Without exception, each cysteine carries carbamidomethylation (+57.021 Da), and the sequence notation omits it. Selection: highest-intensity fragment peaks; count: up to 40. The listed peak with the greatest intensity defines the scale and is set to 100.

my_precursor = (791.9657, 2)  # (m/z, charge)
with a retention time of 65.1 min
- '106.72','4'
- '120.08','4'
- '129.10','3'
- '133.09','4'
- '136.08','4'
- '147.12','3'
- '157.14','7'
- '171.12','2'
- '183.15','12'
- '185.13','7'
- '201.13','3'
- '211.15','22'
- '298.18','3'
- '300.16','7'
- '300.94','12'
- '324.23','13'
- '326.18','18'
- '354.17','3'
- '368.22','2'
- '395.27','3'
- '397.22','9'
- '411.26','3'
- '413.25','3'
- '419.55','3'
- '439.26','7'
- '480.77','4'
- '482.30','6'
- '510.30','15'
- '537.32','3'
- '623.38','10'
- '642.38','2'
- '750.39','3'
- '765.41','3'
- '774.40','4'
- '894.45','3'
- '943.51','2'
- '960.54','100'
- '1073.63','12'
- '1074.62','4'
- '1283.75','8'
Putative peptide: AIDPIIPLSLFNNR (fairly high)
Modified residues: none; Chemical formula: C73H119N19O20; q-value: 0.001; Organism: Carnobacterium maltaromaticum; Precursor neutral mass: 1581.917 Da; Order taken from the database: A1-I2, P7-L8, S9-R14
Peak labels:
750.39	y6
960.54	y8
480.77	y8++
1073.63	y9
537.32	y9++
642.38	y11++
185.13	b2
300.16	b3
397.22	b4
510.30	b5
623.38	b6
943.51	y8-NH3
157.14	a2
482.30	a5
183.15	int PI-CO
201.13	int LS
211.15	int PI
298.18	int PLS
324.23	int PII
326.18	int IDP
411.26	int IPLS
439.26	int IDPI
120.08	immonium F

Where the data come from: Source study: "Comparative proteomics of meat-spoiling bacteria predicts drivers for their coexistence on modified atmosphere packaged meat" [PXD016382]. Experimental condition: material: bacterial cells; medium: meat simulation medium; time: exponential growth phase. The proteins had been digested by trypsin. Instrument used: Q Exactive HF-X. Fragmentation used: HCD.